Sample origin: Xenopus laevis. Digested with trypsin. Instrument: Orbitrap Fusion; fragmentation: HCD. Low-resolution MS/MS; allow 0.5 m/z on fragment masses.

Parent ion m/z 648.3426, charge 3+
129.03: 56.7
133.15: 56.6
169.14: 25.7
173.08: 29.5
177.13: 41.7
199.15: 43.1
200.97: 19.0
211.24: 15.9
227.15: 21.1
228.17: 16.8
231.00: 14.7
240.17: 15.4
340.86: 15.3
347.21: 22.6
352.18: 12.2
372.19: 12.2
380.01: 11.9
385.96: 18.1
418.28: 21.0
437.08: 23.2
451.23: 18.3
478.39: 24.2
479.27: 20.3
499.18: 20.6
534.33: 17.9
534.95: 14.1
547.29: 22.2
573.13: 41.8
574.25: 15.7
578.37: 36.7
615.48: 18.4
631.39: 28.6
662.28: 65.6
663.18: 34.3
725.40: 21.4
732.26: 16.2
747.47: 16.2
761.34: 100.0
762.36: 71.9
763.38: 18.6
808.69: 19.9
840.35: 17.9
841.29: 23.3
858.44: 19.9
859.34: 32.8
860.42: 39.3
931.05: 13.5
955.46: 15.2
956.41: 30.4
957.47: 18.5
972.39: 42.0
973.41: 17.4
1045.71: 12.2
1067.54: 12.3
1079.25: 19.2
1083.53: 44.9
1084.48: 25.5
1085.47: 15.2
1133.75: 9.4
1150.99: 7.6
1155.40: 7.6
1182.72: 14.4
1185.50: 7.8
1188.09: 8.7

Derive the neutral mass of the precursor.
Computed: 1942.006 Da. Method: (m/z − 1.00728) × 3.

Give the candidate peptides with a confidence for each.
LIDHVFDDQVVDSLTVK (confidence 0.99)

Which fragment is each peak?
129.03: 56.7 y_1-H2O
133.15: 56.6 none
169.14: 25.7 none
173.08: 29.5 none
177.13: 41.7 none
199.15: 43.1 a_2
200.97: 19.0 none
211.24: 15.9 none
227.15: 21.1 b_2
228.17: 16.8 none
231.00: 14.7 none
240.17: 15.4 b_4²⁺
340.86: 15.3 none
347.21: 22.6 y_3
352.18: 12.2 none
372.19: 12.2 none
380.01: 11.9 none
385.96: 18.1 none
418.28: 21.0 none
437.08: 23.2 none
451.23: 18.3 a_4
478.39: 24.2 b_8²⁺
479.27: 20.3 none
499.18: 20.6 none
534.33: 17.9 none
534.95: 14.1 none
547.29: 22.2 y_5
573.13: 41.8 y_15³⁺
574.25: 15.7 none
578.37: 36.7 b_5
615.48: 18.4 none
631.39: 28.6 none
662.28: 65.6 y_6
663.18: 34.3 y_6 isotope
725.40: 21.4 b_6
732.26: 16.2 none
747.47: 16.2 none
761.34: 100.0 y_7
762.36: 71.9 none
763.38: 18.6 none
808.69: 19.9 none
840.35: 17.9 b_7
841.29: 23.3 none
858.44: 19.9 none
859.34: 32.8 y_15²⁺
860.42: 39.3 y_8
931.05: 13.5 none
955.46: 15.2 b_8
956.41: 30.4 none
957.47: 18.5 none
972.39: 42.0 none
973.41: 17.4 none
1045.71: 12.2 none
1067.54: 12.3 none
1079.25: 19.2 none
1083.53: 44.9 b_9
1084.48: 25.5 b_9 isotope
1085.47: 15.2 none
1133.75: 9.4 none
1150.99: 7.6 none
1155.40: 7.6 none
1182.72: 14.4 b_10
1185.50: 7.8 none
1188.09: 8.7 none

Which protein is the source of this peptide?
Dolichyl-diphosphooligosaccharide--protein glycosyltransferase subunit 1 (rpn1.S, Q7ZX69), residues 343 to 359.

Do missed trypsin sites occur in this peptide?
It has none.

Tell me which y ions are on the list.
y3, y5, y6, y7, y8 and y15.

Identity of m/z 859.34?
m/z 859.34: y_15²⁺, the last 15 residues (DHVFDDQVVDSLTVK), charge 2+.